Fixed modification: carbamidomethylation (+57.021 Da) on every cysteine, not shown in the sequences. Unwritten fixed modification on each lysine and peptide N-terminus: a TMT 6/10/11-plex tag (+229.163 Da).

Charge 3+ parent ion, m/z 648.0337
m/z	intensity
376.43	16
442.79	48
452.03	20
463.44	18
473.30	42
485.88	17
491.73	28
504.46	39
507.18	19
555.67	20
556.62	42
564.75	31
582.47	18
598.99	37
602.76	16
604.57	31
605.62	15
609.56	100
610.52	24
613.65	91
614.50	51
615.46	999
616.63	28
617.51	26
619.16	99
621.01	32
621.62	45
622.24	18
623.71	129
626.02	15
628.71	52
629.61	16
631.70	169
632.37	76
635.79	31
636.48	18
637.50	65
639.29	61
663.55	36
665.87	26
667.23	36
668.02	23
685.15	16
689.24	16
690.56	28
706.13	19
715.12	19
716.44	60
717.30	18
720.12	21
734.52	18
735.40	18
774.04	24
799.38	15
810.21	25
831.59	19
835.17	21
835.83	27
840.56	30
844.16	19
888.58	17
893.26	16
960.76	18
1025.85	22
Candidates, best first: {"S[Phospho]LKDEDVLQK": "99%"}
Modifications: phosphorylation on S1; Calculated monoisotopic mass: 1941.0792 Da; Mass error: +0.0 ppm; Intensity explained: 42%; Bond coverage: 3 of 9; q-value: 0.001; Species: Mus musculus; Observed mass: 1941.079 Da; Order taken from the database: S1-D6, Q9-K10
Identified fragments:
442.79: b4-98(2+)
504.46: y2
564.75: b6-98(2+)
613.65: b6(2+)
615.46: prec-98(3+)
663.55: b7(2+)
716.44: y4
717.30: y4 13C
720.12: b8(2+)

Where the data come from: The sample analysed here came from Mus musculus. The sample: material: striatum; treatment: L-DOPA; extract: phosphopeptide enrichment (Fe-NTA). Peptides were produced with trypsin as the protease. The measurements used Orbitrap Fusion as the mass spectrometer and CID for fragmentation. Fragments were measured at unit resolution, so match them within 0.5 m/z.